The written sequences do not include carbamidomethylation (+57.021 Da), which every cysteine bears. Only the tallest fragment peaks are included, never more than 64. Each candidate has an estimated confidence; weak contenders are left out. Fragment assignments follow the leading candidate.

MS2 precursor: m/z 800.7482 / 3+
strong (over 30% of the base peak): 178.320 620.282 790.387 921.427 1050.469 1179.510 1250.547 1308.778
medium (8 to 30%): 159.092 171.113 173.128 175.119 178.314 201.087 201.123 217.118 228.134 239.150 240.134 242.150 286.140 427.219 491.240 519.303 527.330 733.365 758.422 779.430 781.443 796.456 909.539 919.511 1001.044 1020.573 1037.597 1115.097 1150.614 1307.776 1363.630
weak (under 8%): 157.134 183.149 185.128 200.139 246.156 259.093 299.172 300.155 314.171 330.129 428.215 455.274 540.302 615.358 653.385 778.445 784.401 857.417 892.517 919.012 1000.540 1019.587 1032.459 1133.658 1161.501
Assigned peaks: 175.12 y1 +R, 246.16 y2 +A, 491.24 y4 +NM, 620.28 y5 +E, 733.37 y6 +I, 790.39 y7 +G, 921.43 y8 +M, 1050.47 y9 +E, 1179.51 y10 +E, 1250.55 y11 +A, 1363.63 y12 +L, 796.46 b7, 909.54 b8 +L, 455.27 b8++, 1037.60 b9 +Q, 519.30 b9++, 1032.46 y9-H2O, 1161.50 y10-H2O, 239.15 b2-H2O, 240.13 b2-NH3, 778.45 b7-H2O, 779.43 b7-NH3, 892.52 b8-NH3, 1019.59 b9-H2O, 1020.57 b9-NH3, 1133.66 b10-NH3, 157.13 int. LA-CO, 171.11 int. GI, 185.13 int. LA, 201.09 int. AE, 242.15 int. LQ, 259.09 int. EE, 300.16 int. GIE, 314.17 int. LAE, 330.13 int. AEE, 427.22 int. PITD, 540.30 int. PITDL, 653.39 int. PITDLL
Candidates: {"QKPITDLLQLAEEMGIENMAR": 0.99}
Modified residues: none
Formula: C102H174N28O34S2
Precursor error: +1.6 ppm
Intensity explained: 67%
Cleavages seen: 13 of 20
Order not fixed by the main ion series: Q1-L7, N18-M19

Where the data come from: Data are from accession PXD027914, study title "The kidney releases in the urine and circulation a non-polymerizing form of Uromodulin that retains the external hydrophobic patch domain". Experimental condition: organism: Homo sapiens; method: Orbitrap Fusion Lumos, trypsin digest, EThcD. Protease for the digest: trypsin. Fragmentation: HCD.